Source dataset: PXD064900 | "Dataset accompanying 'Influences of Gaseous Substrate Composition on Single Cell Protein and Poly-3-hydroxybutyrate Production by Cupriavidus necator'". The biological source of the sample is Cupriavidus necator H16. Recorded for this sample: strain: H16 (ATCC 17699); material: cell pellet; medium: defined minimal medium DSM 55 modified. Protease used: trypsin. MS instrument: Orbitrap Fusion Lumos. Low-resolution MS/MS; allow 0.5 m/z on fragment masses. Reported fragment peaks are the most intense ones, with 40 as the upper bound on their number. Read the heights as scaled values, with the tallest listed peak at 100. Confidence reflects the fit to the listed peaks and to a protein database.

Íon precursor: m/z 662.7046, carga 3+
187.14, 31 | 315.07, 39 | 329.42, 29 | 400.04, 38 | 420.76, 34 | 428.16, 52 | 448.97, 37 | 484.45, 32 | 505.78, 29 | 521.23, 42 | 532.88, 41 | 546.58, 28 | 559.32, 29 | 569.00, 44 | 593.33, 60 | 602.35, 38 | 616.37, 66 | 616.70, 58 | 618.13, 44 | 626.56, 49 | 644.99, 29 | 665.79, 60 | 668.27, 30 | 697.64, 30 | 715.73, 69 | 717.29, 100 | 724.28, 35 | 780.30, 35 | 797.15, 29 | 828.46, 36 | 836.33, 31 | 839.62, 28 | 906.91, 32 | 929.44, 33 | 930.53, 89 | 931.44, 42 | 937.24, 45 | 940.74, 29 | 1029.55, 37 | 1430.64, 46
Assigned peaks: 559.32 = y5, 616.37 = y6, 717.29 = y7, 930.53 = y9, 1029.55 = y10, 665.79 = y13^2, 1430.64 = y14, 715.73 = y14^2, 780.30 = y15^2, 836.33 = y16^2, 937.24 = y18^2, 315.07 = b3, 428.16 = b4, 329.42 = b6^2, 906.91 = b18^2, 931.44 = y9 M+1
Likeliest peptide: ISNLQTGDKVNVTGVLATR
Confidence: almost certain
Mods: none | Molecular formula: C84H148N26O29 | Precursor error: +0.7 ppm | Intensity explained: 47% | Backbone bonds with an ion: 11 of 18 | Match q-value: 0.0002 | Protein match: Hypothetical lipoprotein (H16_B2304, Q0JYT8) | Location: 129-147 | Protein's organism: Cupriavidus necator | Neutral mass: 1985.092 Da | Order taken from the database: S2-N3, G7-K9, N11-V12, V15-T18